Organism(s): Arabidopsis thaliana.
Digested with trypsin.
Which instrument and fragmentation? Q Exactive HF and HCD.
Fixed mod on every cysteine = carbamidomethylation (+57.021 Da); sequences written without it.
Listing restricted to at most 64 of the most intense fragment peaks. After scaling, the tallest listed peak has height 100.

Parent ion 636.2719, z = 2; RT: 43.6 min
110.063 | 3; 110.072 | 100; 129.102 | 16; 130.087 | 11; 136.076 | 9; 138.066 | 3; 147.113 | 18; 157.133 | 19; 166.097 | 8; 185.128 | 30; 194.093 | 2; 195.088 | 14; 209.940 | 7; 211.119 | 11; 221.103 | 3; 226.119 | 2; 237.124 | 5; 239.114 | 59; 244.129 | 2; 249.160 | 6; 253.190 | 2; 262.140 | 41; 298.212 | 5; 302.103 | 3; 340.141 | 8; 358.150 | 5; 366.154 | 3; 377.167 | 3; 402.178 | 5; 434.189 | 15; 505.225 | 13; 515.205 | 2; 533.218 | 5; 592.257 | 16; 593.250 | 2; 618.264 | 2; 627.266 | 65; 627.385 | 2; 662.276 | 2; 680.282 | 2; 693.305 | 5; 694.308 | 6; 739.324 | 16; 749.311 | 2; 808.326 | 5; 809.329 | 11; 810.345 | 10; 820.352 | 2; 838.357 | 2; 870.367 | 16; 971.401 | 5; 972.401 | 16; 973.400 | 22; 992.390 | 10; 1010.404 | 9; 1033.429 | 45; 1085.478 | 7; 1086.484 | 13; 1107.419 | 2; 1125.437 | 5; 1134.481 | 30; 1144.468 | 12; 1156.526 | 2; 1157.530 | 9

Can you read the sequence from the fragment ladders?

The precursor ion at m/z 636.2719 carries charge 2+, so its neutral mass is 1270.529 Da.

y ladder, starting at 19.018 for water plus a proton, read from the C-terminus:
y1 147.113: +128.095 = K
y2 262.140: +115.027 = D
y3 377.167: +115.027 = D
y4 434.189: +57.022 = G
y5 505.225: +71.036 = A
y6 592.257: +87.032 = S
y7 739.324: +147.067 = F
y8 870.367: +131.043 = M
y9 1033.429: +163.062 = Y
y10 1134.481: +101.052 = T
Whole peptide (MH+) minus the last y ion: 137.06 = H

We read the b series from the N-terminus, starting from a proton (1.007):
b2 239.114: +238.107 = maybe H + T; order not shown
b3 402.178: +163.064 = Y
b4 533.218: +131.040 = M
b5 680.282: +147.064 = F
b7 838.357: +158.075 = maybe A + S, or G + T; order not shown
b9 1010.404: +172.047 = maybe D + G; order not shown
b10 1125.437: +115.033 = D
Final b -> MH+ less water: 128.09 = K

The peptide in the match is HTYMFSAGDDK, at 1270.529 Da by calculation.

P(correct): 99%
Labelled peaks:
m/z 110.072: imm H
m/z 129.102: y1-H2O
m/z 130.087: y1-NH3
m/z 136.076: imm Y
m/z 147.113: y1
m/z 211.119: a2
m/z 221.103: b2-H2O
m/z 239.114: b2
m/z 244.129: y2-H2O
m/z 262.140: y2
m/z 377.167: y3
m/z 402.178: b3
m/z 434.189: y4
m/z 505.225: y5
m/z 515.205: b4-H2O
m/z 533.218: b4
m/z 592.257: y6
m/z 627.266: prec-H2O++
m/z 662.276: b5-H2O
m/z 680.282: b5
m/z 739.324: y7
m/z 749.311: b6-H2O
m/z 820.352: b7-H2O
m/z 838.357: b7
m/z 870.367: y8
m/z 992.390: b9-H2O
m/z 1010.404: b9
m/z 1033.429: y9
m/z 1107.419: b10-H2O
m/z 1125.437: b10
m/z 1134.481: y10